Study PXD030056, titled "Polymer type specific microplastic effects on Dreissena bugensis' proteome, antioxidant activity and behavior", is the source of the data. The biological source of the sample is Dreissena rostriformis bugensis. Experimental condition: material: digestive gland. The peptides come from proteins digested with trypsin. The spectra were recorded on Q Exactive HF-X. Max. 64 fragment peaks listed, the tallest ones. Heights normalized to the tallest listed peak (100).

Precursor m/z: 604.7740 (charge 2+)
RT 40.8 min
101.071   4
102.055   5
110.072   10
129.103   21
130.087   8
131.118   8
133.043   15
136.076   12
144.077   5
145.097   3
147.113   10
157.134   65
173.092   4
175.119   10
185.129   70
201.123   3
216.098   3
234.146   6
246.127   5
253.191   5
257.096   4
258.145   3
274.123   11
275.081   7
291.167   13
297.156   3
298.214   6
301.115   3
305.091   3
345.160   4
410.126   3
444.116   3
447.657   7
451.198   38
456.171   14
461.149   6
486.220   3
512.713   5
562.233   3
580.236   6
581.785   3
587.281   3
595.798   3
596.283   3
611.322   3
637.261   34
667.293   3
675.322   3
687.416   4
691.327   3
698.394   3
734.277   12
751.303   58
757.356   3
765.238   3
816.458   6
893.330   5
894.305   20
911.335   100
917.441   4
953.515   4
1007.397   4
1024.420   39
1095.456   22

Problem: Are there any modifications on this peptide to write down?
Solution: Yes, it bears carbamidomethylation on C4 and carbamidomethylation on C8.

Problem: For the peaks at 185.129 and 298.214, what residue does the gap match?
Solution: That is a gap of 113.085, so it matches leucine or isoleucine (L/I) (residue mass 113.084).

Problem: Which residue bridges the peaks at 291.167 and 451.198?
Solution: Taking the difference yields 160.031, in agreement with cysteine (C) with carbamidomethylation, residue mass 160.031.

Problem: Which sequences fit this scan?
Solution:
1. IAIC[Carbamidomethyl]NGEC[Carbamidomethyl]GSK: probable

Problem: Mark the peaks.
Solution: 102.06 imm. E, 129.10 y1-H2O, 130.09 y1-NH3, 133.04 imm. C(cam), 147.11 y1, 157.13 a2, 185.13 b2, 234.15 y2, 246.13 internal IC[Carbamidomethyl]-CO, 274.12 internal IC[Carbamidomethyl], 275.08 internal C[Carbamidomethyl]N, 291.17 y3, 298.21 b3, 301.12 internal NGE, 305.09 internal C[Carbamidomethyl]GS, 345.16 internal AIC[Carbamidomethyl], 447.66 y8-NH3++, 451.20 y4, 456.17 y8++, 461.15 internal C[Carbamidomethyl]NGE, 512.71 y9++, 562.23 y5-H2O, 580.24 y5, 637.26 y6, 734.28 y7-NH3, 751.30 y7, 893.33 y8-H2O, 894.31 y8-NH3, 911.34 y8, 1007.40 y9-NH3, 1024.42 y9, 1095.46 y10

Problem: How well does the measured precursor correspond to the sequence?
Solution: Error +0.7 ppm vs. calculated m/z 604.7735.

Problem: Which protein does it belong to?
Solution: Saposin B-type domain-containing protein (DPMN_086593, A0A9D4QW42, Dreissena polymorpha), residues 232 to 242 (other genes whose proteins hold it: 1).

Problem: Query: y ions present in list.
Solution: y1, y2, y3, y4, y5, y6, y7, y8, y9 and y10.